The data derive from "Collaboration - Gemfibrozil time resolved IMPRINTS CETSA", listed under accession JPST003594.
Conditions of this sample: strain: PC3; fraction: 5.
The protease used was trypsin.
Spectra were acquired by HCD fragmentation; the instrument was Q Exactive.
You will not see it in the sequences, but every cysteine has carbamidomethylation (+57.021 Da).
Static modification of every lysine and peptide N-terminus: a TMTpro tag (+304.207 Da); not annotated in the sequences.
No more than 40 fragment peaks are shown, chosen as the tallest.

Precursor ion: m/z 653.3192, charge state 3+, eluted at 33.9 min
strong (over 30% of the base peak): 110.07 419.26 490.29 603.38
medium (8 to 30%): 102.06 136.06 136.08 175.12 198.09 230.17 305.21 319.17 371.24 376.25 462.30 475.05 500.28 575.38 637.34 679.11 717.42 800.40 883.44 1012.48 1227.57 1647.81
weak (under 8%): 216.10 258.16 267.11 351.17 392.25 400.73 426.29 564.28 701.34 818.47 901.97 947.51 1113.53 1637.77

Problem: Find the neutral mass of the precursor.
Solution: That works out to 1956.936 Da: (m/z − 1.00728) × 3.

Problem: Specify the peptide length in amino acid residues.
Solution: Peptide length = 13 residues.

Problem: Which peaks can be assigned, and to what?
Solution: 175.12 = y1, 564.28 = y4, 701.34 = y5, 351.17 = y5^2, 419.26 = b1, 490.29 = b2, 603.38 = b3, 717.42 = b4, 818.47 = b5, 947.51 = b6, 258.16 = y2-CH4SO, 371.24 = y3-CH4SO, 500.28 = y4-CH4SO, 637.34 = y5-CH4SO, 319.17 = y5-CH4SO^2, 800.40 = y6-CH4SO, 462.30 = a2, 575.38 = a3, 198.09 = internal NT-H2O, 216.10 = internal NT, 267.11 = internal HE, 102.06 = immonium E, 110.07 = immonium H, 136.08 = immonium Y, 305.21 = whole tag

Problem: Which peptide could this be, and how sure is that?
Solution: {"NAINTEM(ox)YHEIM(ox)R": 0.99}

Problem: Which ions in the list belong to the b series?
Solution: b1, b2, b3, b4, b5 and b6.

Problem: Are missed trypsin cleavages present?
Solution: Missed cleavages: none.